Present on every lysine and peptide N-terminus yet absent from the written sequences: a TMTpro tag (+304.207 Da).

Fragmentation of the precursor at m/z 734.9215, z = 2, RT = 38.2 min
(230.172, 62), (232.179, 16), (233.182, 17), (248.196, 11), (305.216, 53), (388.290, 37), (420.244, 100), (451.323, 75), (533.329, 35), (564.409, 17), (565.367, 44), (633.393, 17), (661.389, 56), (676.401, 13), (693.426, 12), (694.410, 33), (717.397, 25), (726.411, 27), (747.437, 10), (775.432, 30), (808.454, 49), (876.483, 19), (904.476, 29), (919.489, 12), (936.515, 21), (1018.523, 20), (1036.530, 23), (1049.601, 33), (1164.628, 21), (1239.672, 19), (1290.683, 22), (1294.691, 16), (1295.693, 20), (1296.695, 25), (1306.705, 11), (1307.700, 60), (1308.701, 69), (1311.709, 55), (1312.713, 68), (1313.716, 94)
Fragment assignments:
* 305.216 = whole tag
* 420.244 = b1
* 451.323 = y1
* 533.329 = b2
* 565.367 = y2
* 633.393 = a3
* 661.389 = b3
* 676.401 = y3-H2O
* 694.410 = y3
* 726.411 = prec-NH3^2
* 747.437 = a4
* 775.432 = b4
* 808.454 = y4
* 876.483 = a5
* 904.476 = b5
* 919.489 = y5-NH3
* 936.515 = y5
* 1018.523 = b6
* 1049.601 = y6
Match: DLQNENK
Estimated probability: 99%
PTMs: only the fixed ones
Elemental formula: C50[13C]14H107N13[15N]4O21
Calculated monoisotopic mass: 1467.8179 Da
Intensity explained: 49%
Bond coverage: 6 of 6
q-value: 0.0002
Species: Mus musculus

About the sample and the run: Sample from Mus musculus. The study examines how protein solubility in mouse cerebellum changes with age, profiling soluble and insoluble (insolubilome) tissue fractions. Samples were pooled in one 18-plex TMT set, and each run is one basic pH reverse phase fraction of that pooled mix. Experimental condition: run type: fraction series; material: cerebellum; fraction: 54. Digestion was done with trypsin. The fragmentation method was HCD, and the measurements were made on Orbitrap Exploris 480.